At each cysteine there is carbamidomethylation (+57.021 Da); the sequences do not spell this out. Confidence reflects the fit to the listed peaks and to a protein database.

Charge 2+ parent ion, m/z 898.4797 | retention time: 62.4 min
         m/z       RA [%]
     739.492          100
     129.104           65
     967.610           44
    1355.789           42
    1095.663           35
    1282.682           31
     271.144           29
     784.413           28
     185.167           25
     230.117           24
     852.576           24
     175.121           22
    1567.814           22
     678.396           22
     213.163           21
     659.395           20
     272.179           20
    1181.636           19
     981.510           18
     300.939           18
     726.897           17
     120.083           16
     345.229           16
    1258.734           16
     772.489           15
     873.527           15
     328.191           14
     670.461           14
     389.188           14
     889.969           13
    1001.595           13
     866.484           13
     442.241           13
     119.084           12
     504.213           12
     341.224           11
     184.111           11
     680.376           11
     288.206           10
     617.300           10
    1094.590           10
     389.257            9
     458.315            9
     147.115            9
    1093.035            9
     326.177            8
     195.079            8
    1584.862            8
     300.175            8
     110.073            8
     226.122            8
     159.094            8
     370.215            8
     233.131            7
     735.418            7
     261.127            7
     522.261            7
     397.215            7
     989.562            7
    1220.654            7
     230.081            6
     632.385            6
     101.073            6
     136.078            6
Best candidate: TQNGITSIDAYKDTLR
Certainty: 99%
Theoretical neutral mass: 1794.9112 Da
Matched intensity: 19%
Bond coverage: 11 of 15
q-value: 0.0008
Protein's organism: Brochothrix thermosphacta
Observed mass: 1794.945 Da
Cleavage: one end was not made by the enzyme
Residues whose order the peaks leave open: T1-Q2, G4-I5, A10-Y11, K12-D13
Peak labels:
- immonium Q, 101.073
- immonium Y, 136.078
- y1, 175.121
- b2, 230.117
- y2, 288.206
- y3, 389.257
- y5, 632.385
- y13 2+, 726.897
- y7, 866.484
- precursor-NH3 2+, 889.969
- y8, 981.510
- y9, 1094.590
- y10, 1181.636
- y11, 1282.682

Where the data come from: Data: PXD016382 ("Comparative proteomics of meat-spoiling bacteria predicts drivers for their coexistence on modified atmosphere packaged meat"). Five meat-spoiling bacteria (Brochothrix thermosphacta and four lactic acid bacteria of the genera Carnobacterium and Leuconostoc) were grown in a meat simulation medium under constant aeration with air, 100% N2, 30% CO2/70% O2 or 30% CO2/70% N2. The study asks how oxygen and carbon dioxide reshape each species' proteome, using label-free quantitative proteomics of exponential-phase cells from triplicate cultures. Sample conditions: material: bacterial cells; medium: meat simulation medium; time: exponential growth phase. Cleavage enzyme: trypsin. Instrument: Q Exactive HF-X (fragmentation by HCD).